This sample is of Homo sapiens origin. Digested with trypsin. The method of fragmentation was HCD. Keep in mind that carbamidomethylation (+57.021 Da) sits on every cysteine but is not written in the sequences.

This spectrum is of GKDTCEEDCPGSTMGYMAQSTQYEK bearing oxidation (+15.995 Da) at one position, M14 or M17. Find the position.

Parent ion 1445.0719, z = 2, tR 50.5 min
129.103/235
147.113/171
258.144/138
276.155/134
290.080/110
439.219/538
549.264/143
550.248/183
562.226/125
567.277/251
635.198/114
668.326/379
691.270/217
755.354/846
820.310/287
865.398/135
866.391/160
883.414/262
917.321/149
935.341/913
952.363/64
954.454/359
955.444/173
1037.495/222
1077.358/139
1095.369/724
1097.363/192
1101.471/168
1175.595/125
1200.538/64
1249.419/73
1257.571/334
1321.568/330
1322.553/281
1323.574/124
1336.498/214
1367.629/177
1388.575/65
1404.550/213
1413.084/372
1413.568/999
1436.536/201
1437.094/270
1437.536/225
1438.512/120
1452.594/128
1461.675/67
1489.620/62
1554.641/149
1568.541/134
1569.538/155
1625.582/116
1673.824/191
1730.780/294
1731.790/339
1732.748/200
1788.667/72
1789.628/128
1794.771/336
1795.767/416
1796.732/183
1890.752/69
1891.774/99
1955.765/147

y9+ at 1101.471, y11+ at 1321.568 and b14+ at 1568.541 can be explained by M17 but not by M14. Assigned site M17: GKDTCEEDCPGSTMGYM[+15.9949]AQSTQYEK.

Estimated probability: 0.99
Interpreted peaks:
* 935.341 = b8+
* 755.354 = y6+
* 1095.369 = b9+
* 439.219 = y3+
* 1795.767 = y16+ isotope
* 668.326 = y5+
* 954.454 = y8+
* 1794.771 = y16+
* 1257.571 = y11-CH4SO+
* 1321.568 = y11+
* 820.310 = b7+
* 883.414 = y7+
* 567.277 = y4+
* 129.103 = y1-H2O+
* 1437.536 = b13+
* 1037.495 = y9-CH4SO+
* 691.270 = b6+
* 1336.498 = b12+
* 1436.536 = prec-NH3++
* 550.248 = y4-NH3+
* 147.113 = y1+
* 1101.471 = y9+
* 866.391 = y7-NH3+
* 1569.538 = b14+ isotope
* 917.321 = b8-H2O+
* 549.264 = y4-H2O+
* 1077.358 = b9-H2O+
* 258.144 = y2-H2O+
* 865.398 = y7-H2O+
* 276.155 = y2+
* 1568.541 = b14+
* 1452.594 = y12+
* 562.226 = b5+
* 1625.582 = b15+
* 290.080 = CE internal
* 1788.667 = b16+